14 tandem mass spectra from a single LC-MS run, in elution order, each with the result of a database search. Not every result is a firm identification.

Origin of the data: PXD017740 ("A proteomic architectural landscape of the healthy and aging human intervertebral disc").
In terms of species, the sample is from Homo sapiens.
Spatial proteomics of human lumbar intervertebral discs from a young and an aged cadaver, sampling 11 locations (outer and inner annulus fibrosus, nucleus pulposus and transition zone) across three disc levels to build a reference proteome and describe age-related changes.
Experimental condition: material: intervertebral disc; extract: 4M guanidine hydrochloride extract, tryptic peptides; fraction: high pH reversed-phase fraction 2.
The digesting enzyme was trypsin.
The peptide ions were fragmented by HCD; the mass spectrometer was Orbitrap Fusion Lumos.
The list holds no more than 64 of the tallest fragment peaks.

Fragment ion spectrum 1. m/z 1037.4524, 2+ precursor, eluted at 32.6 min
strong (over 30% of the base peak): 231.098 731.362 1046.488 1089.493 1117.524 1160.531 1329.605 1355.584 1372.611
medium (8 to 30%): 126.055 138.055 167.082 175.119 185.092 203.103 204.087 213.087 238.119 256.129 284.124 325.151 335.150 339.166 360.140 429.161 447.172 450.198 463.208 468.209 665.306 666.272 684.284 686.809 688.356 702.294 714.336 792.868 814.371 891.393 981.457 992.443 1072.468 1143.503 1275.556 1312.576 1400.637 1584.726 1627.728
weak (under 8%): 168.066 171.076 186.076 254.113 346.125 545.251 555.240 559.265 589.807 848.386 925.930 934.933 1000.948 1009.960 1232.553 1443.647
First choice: TEESPSAPDAPTC[Carbamidomethyl]PK[Carbamyl]QC[Carbamidomethyl]R
Confidence: high, 90%
Formula: C82H132N26O33S2
Calculated monoisotopic mass: 2072.8892 Da
Precursor mass error: +0.5 ppm
From protein: Procollagen C-endopeptidase enhancer 1 (PCOLCE, Q15113)
Measured neutral mass: 2072.890 Da
Stretches of unproven order: T1-E2, P5-S6, P14-K15
Identified fragments: y(1) at 175.119, y(2) at 335.150, y(3) at 463.208, y(5) at 731.362, y(6) at 891.393, y(7) at 992.443, y(8) at 1089.493, y(9) at 1160.531, y(10) at 1275.556, y(11) at 1372.611, y(11)(2+) at 686.809, y(12) at 1443.647, y(14) at 1627.728, y(14)(2+) at 814.371, b(2) at 231.098, b(3) at 360.140, b(4) at 447.172, b(7) at 702.294, y(5)-NH3 at 714.336, y(8)-NH3 at 1072.468, y(9)-NH3 at 1143.503, y(11)-NH3 at 1355.584, b(2)-H2O at 213.087, b(4)-H2O at 429.161, b(7)-H2O at 684.284, a(2) at 203.103, internal SP-H2O at 167.082, internal SP at 185.092, internal PSA-H2O at 238.119, internal PSA at 256.129, internal APD at 284.124, internal EES at 346.125, internal PSAPD at 468.209

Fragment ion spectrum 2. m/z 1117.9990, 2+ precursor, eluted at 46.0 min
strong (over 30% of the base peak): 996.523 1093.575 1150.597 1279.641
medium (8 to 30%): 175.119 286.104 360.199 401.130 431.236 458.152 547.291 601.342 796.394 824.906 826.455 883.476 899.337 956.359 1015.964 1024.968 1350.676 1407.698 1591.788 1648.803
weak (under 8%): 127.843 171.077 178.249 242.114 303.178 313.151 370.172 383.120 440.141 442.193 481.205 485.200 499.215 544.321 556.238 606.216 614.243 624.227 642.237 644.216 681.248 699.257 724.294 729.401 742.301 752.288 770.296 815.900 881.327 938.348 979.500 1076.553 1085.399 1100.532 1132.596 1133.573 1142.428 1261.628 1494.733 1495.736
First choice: GEP[Oxidation]GDDGPSGAEGPP[Oxidation]GPQGLAGQR
Confidence: moderate, 70%
Could also be: something unlisted - very low, 30%
Measured neutral mass: 2233.983 Da
Identified fragments: y(1) at 175.119, y(2) at 303.178, y(3) at 360.199, y(4) at 431.236, y(5) at 544.321, y(6) at 601.342, y(7) at 729.401, y(8) at 826.455, y(9) at 883.476, y(10) at 996.523, y(11) at 1093.575, y(12) at 1150.597, y(13) at 1279.641, y(14) at 1350.676, y(15) at 1407.698, y(16) at 1494.733, y(17) at 1591.788, y(17)(2+) at 796.394, y(18) at 1648.803, y(18)(2+) at 824.906, y(22)(2+) at 1024.968, b(7) at 644.216, b(11) at 956.359, b(12) at 1085.399, b(13) at 1142.428, y(10)-NH3 at 979.500, y(11)-NH3 at 1076.553, y(12)-NH3 at 1133.573, y(13)-H2O at 1261.628, y(18)-H2O(2+) at 815.900, y(22)-H2O(2+) at 1015.964, b(11)-H2O at 938.348, internal P[Oxidation]G at 171.077, internal GPS at 242.114, internal P[Oxidation]GD at 286.104, internal PSGA at 313.151, internal P[Oxidation]GDD at 401.130, internal PSGAE at 442.193, internal P[Oxidation]GDDG at 458.152, internal PSGAEG at 499.215, y(16) M+1 at 1495.736

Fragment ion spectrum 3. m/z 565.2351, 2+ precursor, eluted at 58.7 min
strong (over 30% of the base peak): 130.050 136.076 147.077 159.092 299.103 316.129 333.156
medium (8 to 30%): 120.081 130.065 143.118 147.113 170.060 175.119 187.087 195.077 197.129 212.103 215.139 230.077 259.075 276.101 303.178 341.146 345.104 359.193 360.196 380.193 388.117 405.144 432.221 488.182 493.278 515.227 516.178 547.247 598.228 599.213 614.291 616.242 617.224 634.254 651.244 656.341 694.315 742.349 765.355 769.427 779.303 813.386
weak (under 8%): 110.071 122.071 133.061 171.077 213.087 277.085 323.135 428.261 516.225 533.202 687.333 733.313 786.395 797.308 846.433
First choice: QM[Oxidation]EQTYWQ
Confidence: very high, 99%
Formula: C49H68N12O17S
Calculated monoisotopic mass: 1128.4546 Da
Precursor mass error: +0.9 ppm
From protein: Cartilage oligomeric matrix protein (COMP, P49747)
Measured neutral mass: 1128.456 Da
Cleavage: one end was not made by the enzyme
Stretches of unproven order: Q1-M2
Identified fragments: y(1) at 147.077, y(2) at 333.156, b(2) at 276.101, b(3) at 405.144, b(4) at 533.202, b(5) at 634.254, b(6) at 797.308, y(1)-NH3 at 130.050, y(2)-NH3 at 316.129, b(2)-CH4SO at 212.103, b(2)-NH3 at 259.075, b(3)-CH4SO at 341.146, b(3)-NH3 at 388.117, b(4)-NH3 at 516.178, b(5)-H2O at 616.242, b(5)-NH3 at 617.224, b(6)-CH4SO at 733.313, b(6)-H2O at 779.303, internal M[Oxidation]E at 277.085, imm(Y) at 136.076, imm(W) at 159.092

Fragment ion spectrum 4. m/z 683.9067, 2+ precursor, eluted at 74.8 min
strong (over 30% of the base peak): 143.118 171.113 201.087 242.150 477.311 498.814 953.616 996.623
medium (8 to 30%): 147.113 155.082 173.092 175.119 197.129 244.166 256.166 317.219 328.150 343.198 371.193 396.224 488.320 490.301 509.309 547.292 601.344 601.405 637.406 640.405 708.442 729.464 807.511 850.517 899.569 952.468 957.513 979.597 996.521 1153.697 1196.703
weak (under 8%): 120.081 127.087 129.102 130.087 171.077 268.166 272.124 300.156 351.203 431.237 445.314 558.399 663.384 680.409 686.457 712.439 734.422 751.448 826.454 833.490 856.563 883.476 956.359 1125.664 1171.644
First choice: AVAEPGIQLK[Carbamyl]AVK
Confidence: high, 90%
Formula: C61H107N17O18
Calculated monoisotopic mass: 1365.7980 Da
Precursor mass error: +0.6 ppm
Measured neutral mass: 1365.799 Da
Stretches of unproven order: A1-V2, G6-I7, A11-V12
Identified fragments: y(1) at 147.113, y(3) at 317.219, y(4) at 488.320, y(5) at 601.405, y(6) at 729.464, y(8) at 899.569, y(9) at 996.623, y(9)(2+) at 498.814, y(10) at 1125.664, y(11) at 1196.703, b(2) at 171.113, b(3) at 242.150, b(4) at 371.193, y(1)-H2O at 129.102, y(1)-NH3 at 130.087, y(6)-NH3 at 712.439, y(9)-NH3 at 979.597, y(9)-NH3(2+) at 490.301, a(2) at 143.118, a(4) at 343.198, internal PG-CO at 127.087, internal PG at 155.082, internal AE-CO at 173.092, internal AE at 201.087, internal PGI at 268.166, internal VAE at 300.156, internal PGIQ at 396.224, internal PGIQL at 509.309, internal PGIQLK[Carbamyl] at 680.409

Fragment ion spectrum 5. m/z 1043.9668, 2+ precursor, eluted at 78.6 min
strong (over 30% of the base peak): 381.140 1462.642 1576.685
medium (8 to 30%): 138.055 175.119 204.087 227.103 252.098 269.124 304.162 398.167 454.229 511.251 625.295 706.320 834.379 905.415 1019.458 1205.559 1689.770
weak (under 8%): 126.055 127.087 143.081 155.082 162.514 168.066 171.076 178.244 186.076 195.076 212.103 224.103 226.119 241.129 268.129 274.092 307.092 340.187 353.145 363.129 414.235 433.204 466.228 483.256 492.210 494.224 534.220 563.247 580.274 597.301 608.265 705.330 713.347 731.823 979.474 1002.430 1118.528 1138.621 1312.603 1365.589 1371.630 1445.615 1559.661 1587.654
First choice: [Carbamidomethyl]-NPELNPC[Carbamidomethyl]SVNAQC[Carbamidomethyl]IEER
Confidence: very low, 25%
Could also be: NPE[Carbamidomethyl]LNPC[Carbamidomethyl]SVNAQC[Carbamidomethyl]IEER - very low, 5%; something unlisted - moderate, 70%
Positional isomers that this scan does not fully resolve.
Measured neutral mass: 2085.919 Da
Identified fragments (best match): y(1) at 175.119, y(2) at 304.162, y(3) at 433.204, y(5) at 706.320, y(6) at 834.379, y(7) at 905.415, y(8) at 1019.458, y(9) at 1118.528, y(10) at 1205.559, y(11) at 1365.589, y(12) at 1462.642, y(12)(2+) at 731.823, y(13) at 1576.685, y(14) at 1689.770, b(2) at 269.124, b(3) at 398.167, b(4) at 511.251, b(5) at 625.295, y(8)-NH3 at 1002.430, y(12)-NH3 at 1445.615, y(13)-NH3 at 1559.661, b(2)-NH3 at 252.098, b(3)-NH3 at 381.140, b(4)-NH3 at 494.224, b(5)-NH3 at 608.265, a(2) at 241.129, a(4) at 483.256, a(5) at 597.301, internal NP at 212.103, internal PE at 227.103, internal PEL at 340.187, internal PELN at 454.229

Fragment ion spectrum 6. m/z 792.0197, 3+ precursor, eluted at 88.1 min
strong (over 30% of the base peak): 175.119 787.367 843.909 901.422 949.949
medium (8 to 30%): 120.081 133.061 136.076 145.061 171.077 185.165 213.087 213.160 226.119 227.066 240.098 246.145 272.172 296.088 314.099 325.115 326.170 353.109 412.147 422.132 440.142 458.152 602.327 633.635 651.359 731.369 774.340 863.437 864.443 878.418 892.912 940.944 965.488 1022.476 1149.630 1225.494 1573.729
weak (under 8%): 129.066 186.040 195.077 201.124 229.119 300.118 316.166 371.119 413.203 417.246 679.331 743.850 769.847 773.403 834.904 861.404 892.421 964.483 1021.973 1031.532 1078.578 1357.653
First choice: EDSGSPDLSETT[Dehydrated]SAFHEANLER
Confidence: very low, 30%
Could also be: EDSGSPDLSET[Dehydrated]TSAFHEANLER - very low, 30%; EDSGSPDLSETTS[Dehydrated]AFHEANLER - very low, 25%; something unlisted - very low, 15%
Positional isomers that this scan does not fully resolve.
From protein: Aggrecan core protein (ACAN, P16112)
Measured neutral mass: 2373.037 Da
Identified fragments (best match): y(1) at 175.119, y(3) at 417.246, y(5) at 602.327, y(6) at 731.369, y(12) at 1357.653, y(12)(2+) at 679.331, y(13)(2+) at 743.850, y(14) at 1573.729, y(14)(2+) at 787.367, y(15)(2+) at 843.909, y(16)(2+) at 901.422, y(17)(2+) at 949.949, y(19)(2+) at 1021.973, y(15)-H2O(2+) at 834.904, y(16)-H2O(2+) at 892.421, y(16)-NH3(2+) at 892.912, y(17)-H2O(2+) at 940.944, b(2)-H2O at 227.066, b(3)-H2O at 314.099, b(4)-H2O at 371.119, b(5)-H2O at 458.152, internal SG at 145.061, internal T[Dehydrated]S at 171.077, internal LS at 201.124, internal PD at 213.087, internal DL at 229.119, internal SPD at 300.118, internal PDL at 326.170, internal SPDL at 413.203, imm(F) at 120.081, y(19)(2+) M+1 at 1022.476

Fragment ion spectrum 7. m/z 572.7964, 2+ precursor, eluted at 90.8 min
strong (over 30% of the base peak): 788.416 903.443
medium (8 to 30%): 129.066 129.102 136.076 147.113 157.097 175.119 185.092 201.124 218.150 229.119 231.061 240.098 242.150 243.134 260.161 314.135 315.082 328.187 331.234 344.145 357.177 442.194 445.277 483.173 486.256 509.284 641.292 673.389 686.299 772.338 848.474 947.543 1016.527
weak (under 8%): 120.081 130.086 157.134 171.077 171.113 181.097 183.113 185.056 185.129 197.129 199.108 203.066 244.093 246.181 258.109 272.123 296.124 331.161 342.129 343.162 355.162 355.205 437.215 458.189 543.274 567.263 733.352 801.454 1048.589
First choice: GALDDVENLAK
Confidence: very high, 99%
Formula: C48H81N13O19
Calculated monoisotopic mass: 1143.5772 Da
Precursor mass error: +0.9 ppm
From protein: Chondroadherin (CHAD, O15335)
Measured neutral mass: 1143.578 Da
Cleavage: one end was not made by the enzyme
Stretches of unproven order: G1-A2, V6-E7
Identified fragments: y(1) at 147.113, y(2) at 218.150, y(3) at 331.234, y(4) at 445.277, y(6) at 673.389, y(7) at 788.416, y(8) at 903.443, y(9) at 1016.527, b(2) at 129.066, b(3) at 242.150, b(4) at 357.177, y(1)-H2O at 129.102, y(1)-NH3 at 130.086, y(2)-NH3 at 201.124, internal AL-CO at 157.134, internal AL at 185.129, internal DD-CO at 203.066, internal LD at 229.119, internal DD at 231.061, internal EN at 244.093, internal VEN at 343.162, internal LDD at 344.145, internal DVEN at 458.189

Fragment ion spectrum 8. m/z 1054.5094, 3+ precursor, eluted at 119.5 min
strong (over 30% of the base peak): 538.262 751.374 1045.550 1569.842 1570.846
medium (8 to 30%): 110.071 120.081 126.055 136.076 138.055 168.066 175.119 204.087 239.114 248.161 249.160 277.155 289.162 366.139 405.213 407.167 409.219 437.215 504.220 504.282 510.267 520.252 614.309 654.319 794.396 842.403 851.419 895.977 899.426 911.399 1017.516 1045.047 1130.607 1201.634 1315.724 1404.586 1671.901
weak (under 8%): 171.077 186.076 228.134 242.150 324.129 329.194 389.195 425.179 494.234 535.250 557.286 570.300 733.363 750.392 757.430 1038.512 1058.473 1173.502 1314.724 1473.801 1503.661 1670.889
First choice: YIQVVYLHNNNISVVGSSDFC[Carbamidomethyl]PPGHN[Deamidated]TK picked at isotope +1
Confidence: high, 85%
Could also be: something unlisted - very low, 15%
Formula: C140H210N38O44S
Calculated monoisotopic mass: 3159.5084 Da
From protein: Decorin (DCN, P07585)
Measured neutral mass: 3160.506 Da (M+1 peak)
Stretches of unproven order: Y1-I2, V5-N9, N10-V14, G16-S18, P23-N26, T27-K28
Identified fragments: y(2) at 248.161, y(6) at 654.319, y(7) at 751.374, y(8) at 911.399, y(9) at 1058.473, y(10) at 1173.502, y(13) at 1404.586, y(14) at 1503.661, b(2) at 277.155, b(3) at 405.213, b(4) at 504.282, b(9) at 1130.607, y(7)-H2O at 733.363, b(9)-NH3(2+) at 557.286, b(10)-NH3(2+) at 614.309, a(2) at 249.160, internal PPGH at 389.195, internal PGHN[Deamidated] at 407.167, internal PPGHN[Deamidated] at 504.220, imm(H) at 110.071, imm(F) at 120.081, imm(Y) at 136.076

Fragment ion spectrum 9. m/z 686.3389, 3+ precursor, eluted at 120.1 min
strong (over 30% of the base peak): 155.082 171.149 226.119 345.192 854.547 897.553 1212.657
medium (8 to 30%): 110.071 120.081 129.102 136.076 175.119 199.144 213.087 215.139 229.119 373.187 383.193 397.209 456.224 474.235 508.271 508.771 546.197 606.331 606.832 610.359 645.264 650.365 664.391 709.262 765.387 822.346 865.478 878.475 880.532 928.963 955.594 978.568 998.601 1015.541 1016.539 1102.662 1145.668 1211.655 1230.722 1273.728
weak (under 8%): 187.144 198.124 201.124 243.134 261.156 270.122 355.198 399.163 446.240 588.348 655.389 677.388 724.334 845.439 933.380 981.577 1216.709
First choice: KVPDGLPSALEQLYM[Oxidation]EHN
Confidence: high, 90%
Formula: C90H141N23O30S
Calculated monoisotopic mass: 2055.9935 Da
Precursor mass error: +0.6 ppm
From protein: Fibromodulin (FMOD, Q06828)
Measured neutral mass: 2055.995 Da
Cleavage: one end was not made by the enzyme
Stretches of unproven order: K1-L6, P7-A9, E11-Q12, H17-N18
Identified fragments: y(2) at 270.122, y(3) at 399.163, y(4) at 546.197, y(5) at 709.262, y(6) at 822.346, y(12)(2+) at 724.334, b(6) at 610.359, b(9) at 865.478, b(10) at 978.568, y(5)-CH4SO at 645.264, y(7)-NH3 at 933.380, imm(H) at 110.071, imm(Y) at 136.076

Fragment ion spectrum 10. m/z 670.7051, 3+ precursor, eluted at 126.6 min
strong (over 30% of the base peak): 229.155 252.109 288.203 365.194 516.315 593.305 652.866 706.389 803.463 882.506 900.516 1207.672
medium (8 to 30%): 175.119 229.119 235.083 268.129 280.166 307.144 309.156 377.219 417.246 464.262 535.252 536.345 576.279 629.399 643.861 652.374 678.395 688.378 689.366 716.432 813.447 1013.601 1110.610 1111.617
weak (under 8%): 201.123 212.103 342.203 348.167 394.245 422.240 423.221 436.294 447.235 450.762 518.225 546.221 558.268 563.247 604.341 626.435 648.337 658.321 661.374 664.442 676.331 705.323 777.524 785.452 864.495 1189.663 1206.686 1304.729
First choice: NHLVEIPPN[Ammonia-loss]LPSSLVELR
Confidence: moderate, 75%
Could also be: something unlisted - very low, 25%
Measured neutral mass: 2009.093 Da
Identified fragments: y(1) at 175.119, y(2) at 288.203, y(3) at 417.246, y(4) at 516.315, y(5) at 629.399, y(6) at 716.432, y(7) at 803.463, y(8) at 900.516, y(8)(2+) at 450.762, y(9) at 1013.601, y(11) at 1207.672, y(11)(2+) at 604.341, y(12) at 1304.729, y(12)(2+) at 652.866, b(2) at 252.109, b(3) at 365.194, b(4) at 464.262, b(5) at 593.305, b(6) at 706.389, y(7)-H2O at 785.452, y(8)-H2O at 882.506, y(11)-H2O at 1189.663, y(12)-H2O(2+) at 643.861, b(2)-NH3 at 235.083, b(3)-NH3 at 348.167, b(4)-NH3 at 447.235, b(5)-NH3 at 576.279, b(6)-H2O at 688.378, b(6)-NH3 at 689.366, a(6) at 678.395, internal SL at 201.123, internal VE at 229.119, internal LVE at 342.203

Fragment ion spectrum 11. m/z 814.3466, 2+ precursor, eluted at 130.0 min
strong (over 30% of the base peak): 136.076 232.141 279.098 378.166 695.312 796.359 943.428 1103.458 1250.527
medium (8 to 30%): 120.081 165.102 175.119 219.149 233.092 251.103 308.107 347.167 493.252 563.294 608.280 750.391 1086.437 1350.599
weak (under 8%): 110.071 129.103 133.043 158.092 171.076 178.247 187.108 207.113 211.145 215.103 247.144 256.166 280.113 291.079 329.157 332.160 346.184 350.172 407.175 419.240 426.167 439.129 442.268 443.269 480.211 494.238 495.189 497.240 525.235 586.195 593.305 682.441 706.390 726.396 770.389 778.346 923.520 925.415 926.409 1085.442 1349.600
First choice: YDVFC[Carbamidomethyl]FTSNFN[Deamidated]GR
Confidence: moderate, 75%
Could also be: YDVFC[Carbamidomethyl]FTSN[Deamidated]FNGR - very low, 25%
Positional isomers that this scan does not fully resolve.
From protein: Hyaluronan and proteoglycan link protein 1 (HAPLN1, P10915)
Measured neutral mass: 1626.679 Da
Identified fragments (best match): y(1) at 175.119, y(2) at 232.141, y(3) at 347.167, y(4) at 494.238, y(5) at 608.280, y(6) at 695.312, y(7) at 796.359, y(8) at 943.428, y(9) at 1103.458, y(10) at 1250.527, y(11) at 1349.600, b(2) at 279.098, b(3) at 378.166, b(4) at 525.235, y(1)-NH3 at 158.092, y(3)-H2O at 329.157, y(7)-H2O at 778.346, y(8)-H2O at 925.415, y(8)-NH3 at 926.409, y(9)-H2O at 1085.442, y(9)-NH3 at 1086.437, a(2) at 251.103, a(3) at 350.172, a(4) at 497.240, internal DV-CO at 187.108, internal DV at 215.103, internal VF-CO at 219.149, internal VF at 247.144, internal FC[Carbamidomethyl]-CO at 280.113, internal FC[Carbamidomethyl] at 308.107, internal VFC[Carbamidomethyl] at 407.175, imm(F) at 120.081, imm(C(cam)) at 133.043, imm(Y) at 136.076, y(11) M+1 at 1350.599

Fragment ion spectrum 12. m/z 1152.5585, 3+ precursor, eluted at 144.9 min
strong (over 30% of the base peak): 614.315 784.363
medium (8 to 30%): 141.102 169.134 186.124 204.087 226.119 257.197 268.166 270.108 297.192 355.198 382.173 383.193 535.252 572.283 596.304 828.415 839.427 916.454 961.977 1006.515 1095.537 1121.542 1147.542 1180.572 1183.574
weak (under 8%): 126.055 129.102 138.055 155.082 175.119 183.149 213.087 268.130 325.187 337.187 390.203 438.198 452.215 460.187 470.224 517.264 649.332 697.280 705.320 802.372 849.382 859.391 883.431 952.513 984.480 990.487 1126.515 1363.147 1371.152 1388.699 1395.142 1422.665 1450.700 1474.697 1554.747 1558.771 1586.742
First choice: [Carbamidomethyl]-KVPDGLPSALEQLYM[Oxidation]EHNNVYTVPDSYFR
Confidence: very low, 25%
Could also be: K[Carbamidomethyl]VPDGLPSALEQLYM[Oxidation]EHNNVYTVPDSYFR - very low, 10%; something unlisted - moderate, 65%
Positional isomers that this scan does not fully resolve.
Measured neutral mass: 3454.654 Da
Identified fragments (best match): y(1) at 175.119, y(4) at 572.283, y(6) at 784.363, y(7) at 883.431, y(8) at 984.480, y(9) at 1147.542, y(12) at 1474.697, y(23)(2+) at 1395.142, b(1) at 186.124, y(23)-CH4SO(2+) at 1363.147, b(2)-NH3 at 268.166, b(6)-H2O(2+) at 325.187, a(2) at 257.197

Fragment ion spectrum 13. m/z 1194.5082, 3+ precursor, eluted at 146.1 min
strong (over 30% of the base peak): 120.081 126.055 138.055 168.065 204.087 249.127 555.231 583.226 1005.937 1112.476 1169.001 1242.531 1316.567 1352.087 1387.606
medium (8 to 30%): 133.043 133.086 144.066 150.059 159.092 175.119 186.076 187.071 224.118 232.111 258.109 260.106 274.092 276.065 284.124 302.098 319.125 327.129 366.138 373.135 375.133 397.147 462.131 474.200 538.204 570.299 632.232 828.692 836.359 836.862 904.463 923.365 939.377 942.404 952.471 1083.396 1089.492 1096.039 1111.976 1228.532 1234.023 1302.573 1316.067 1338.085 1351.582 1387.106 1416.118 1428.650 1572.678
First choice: WSDGHPMQFENWRPNQPDNFFAAGEDC[Carbamidomethyl]VVM
Confidence: high, 90%
Formula: C158H217N43O48S3
Calculated monoisotopic mass: 3580.5023 Da
Precursor mass error: +0.1 ppm
From protein: Aggrecan core protein (ACAN, P16112)
Measured neutral mass: 3580.503 Da
Cleavage: one end was not made by the enzyme
Stretches of unproven order: W1-H5, P6-Q8, F9-R13, P14-Q16, P17-D18, G24-V28
Identified fragments: y(1) at 150.059, y(2) at 249.127, b(5) at 583.226, b(8) at 939.377, b(13)(2+) at 836.359, b(16)(2+) at 1005.937, b(18)(2+) at 1111.976, b(19)(2+) at 1169.001, b(20)(2+) at 1242.531, b(21)(2+) at 1316.067, b(22)(2+) at 1351.582, b(23)(2+) at 1387.106, b(20)-NH3(2+) at 1234.023, a(5) at 555.231, internal AGE at 258.109, internal GED at 302.098, internal PDN at 327.129, internal AGED at 373.135, internal DC[Carbamidomethyl]V at 375.133, internal SDGH at 397.147, internal GEDC[Carbamidomethyl] at 462.131, internal PDNF at 474.200, imm(F) at 120.081, imm(C(cam)) at 133.043, imm(W) at 159.092, b(13)(2+) M+1 at 836.862, b(18)(2+) M+1 at 1112.476, b(21)(2+) M+1 at 1316.567, b(22)(2+) M+1 at 1352.087, b(23)(2+) M+1 at 1387.606

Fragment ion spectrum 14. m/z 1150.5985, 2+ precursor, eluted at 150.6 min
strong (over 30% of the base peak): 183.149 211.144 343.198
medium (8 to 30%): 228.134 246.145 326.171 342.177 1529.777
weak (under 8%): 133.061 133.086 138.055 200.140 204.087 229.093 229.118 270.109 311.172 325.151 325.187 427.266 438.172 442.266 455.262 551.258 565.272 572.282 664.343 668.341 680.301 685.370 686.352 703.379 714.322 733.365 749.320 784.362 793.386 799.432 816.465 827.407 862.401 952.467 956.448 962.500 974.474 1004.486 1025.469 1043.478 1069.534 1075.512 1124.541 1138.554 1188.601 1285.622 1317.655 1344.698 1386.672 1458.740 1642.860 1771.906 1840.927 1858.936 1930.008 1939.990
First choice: LNNLTFLYLDHNALESVPLN
Confidence: very high, 99%
Formula: C105H162N26O32
Calculated monoisotopic mass: 2299.1848 Da
Precursor mass error: -1.0 ppm
From protein: Mimecan (OGN, P20774)
Measured neutral mass: 2299.182 Da
Cleavage: one end was not made by the enzyme
Stretches of unproven order: L1-N2, T5-F6, Y8-H11
Identified fragments: y(1) at 133.061, y(2) at 246.145, y(3) at 343.198, y(4) at 442.266, b(2) at 228.134, b(3) at 342.177, b(4) at 455.262, b(6) at 703.379, b(7) at 816.465, b(11) at 1344.698, b(12) at 1458.740, b(13) at 1529.777, b(14) at 1642.860, b(15) at 1771.906, b(16) at 1858.936, y(2)-NH3 at 229.118, y(3)-H2O at 325.187, y(3)-NH3 at 326.171, b(3)-NH3 at 325.151, b(6)-H2O at 685.370, b(6)-NH3 at 686.352, b(7)-NH3 at 799.432, b(8)-NH3 at 962.500, b(11)-NH3(2+) at 664.343, b(16)-H2O at 1840.927, b(17)-H2O at 1939.990, a(2) at 200.140, a(4) at 427.266, internal PL-CO at 183.149, internal PL at 211.144, internal NN at 229.093, internal DHNA at 438.172